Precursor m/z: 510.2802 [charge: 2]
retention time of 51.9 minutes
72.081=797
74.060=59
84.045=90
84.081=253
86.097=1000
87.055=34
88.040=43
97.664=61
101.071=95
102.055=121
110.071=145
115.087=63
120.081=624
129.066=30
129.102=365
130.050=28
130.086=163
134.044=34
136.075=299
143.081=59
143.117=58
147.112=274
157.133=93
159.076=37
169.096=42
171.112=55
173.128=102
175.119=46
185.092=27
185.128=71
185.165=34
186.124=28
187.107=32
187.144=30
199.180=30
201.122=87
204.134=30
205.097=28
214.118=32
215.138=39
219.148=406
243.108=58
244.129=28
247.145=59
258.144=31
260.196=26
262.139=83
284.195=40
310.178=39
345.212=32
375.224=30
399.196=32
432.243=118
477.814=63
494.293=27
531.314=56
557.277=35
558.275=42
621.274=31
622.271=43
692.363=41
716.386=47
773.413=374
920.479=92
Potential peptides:
- VFGGQVGIDK | 99%
Modifications: none; Molecular formula: C46H74N12O14; Monoisotopic mass: 1018.5447 Da; Precursor error: +1.1 ppm; Explained intensity: 70%; Order not fixed by the main ion series: G4-Q5
Peak annotations:
72.081 → immonium V
84.045 → immonium Q-17
84.081 → immonium K-17
86.097 → immonium L/I
88.040 → immonium D
101.071 → immonium Q
120.081 → immonium F
129.102 → y1-18
130.086 → y1-17
143.117 → GI-28 internal
147.112 → y1
171.112 → GI internal
205.097 → FG internal
219.148 → a2
243.108 → GGQ internal
244.129 → y2-18
247.145 → b2
262.139 → y2
375.224 → y3
432.243 → y4
531.314 → y5
716.386 → y7
773.413 → y8
920.479 → y9

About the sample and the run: Protease used: trypsin. Instrument = Q Exactive Plus; fragmentation = HCD.